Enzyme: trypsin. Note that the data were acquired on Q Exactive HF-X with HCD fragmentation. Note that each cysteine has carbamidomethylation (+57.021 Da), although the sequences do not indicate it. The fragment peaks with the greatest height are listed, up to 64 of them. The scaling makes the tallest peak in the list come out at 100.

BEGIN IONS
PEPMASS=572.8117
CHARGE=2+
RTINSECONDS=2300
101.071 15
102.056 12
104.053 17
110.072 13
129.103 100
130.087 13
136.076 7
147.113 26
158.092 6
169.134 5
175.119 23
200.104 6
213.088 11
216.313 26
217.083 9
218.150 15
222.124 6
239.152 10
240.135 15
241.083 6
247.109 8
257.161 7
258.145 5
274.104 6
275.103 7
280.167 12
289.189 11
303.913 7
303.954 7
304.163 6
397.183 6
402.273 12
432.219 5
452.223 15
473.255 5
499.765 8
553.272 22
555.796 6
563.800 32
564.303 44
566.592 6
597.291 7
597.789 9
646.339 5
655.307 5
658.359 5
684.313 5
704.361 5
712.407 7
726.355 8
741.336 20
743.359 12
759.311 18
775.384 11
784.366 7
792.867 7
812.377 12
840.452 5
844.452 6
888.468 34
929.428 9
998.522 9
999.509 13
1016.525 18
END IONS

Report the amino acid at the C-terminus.
Lysine (K).

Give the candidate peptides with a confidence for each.
KQLEEDIAAK
Estimated confidence: 99%

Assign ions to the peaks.
101.07 = Imm-Q, 102.06 = Imm-E, 129.10 = y1-H2O, 130.09 = y1-NH3, 147.11 = y1, 218.15 = y2, 239.15 = b2-H2O, 240.14 = b2-NH3, 257.16 = b2, 289.19 = y3, 402.27 = y4, 499.77 = b9++, 564.30 = prec-NH3++, 646.34 = y6, 743.36 = b6, 775.38 = y7, 888.47 = y8, 998.52 = b9, 999.51 = y9-NH3, 1016.53 = y9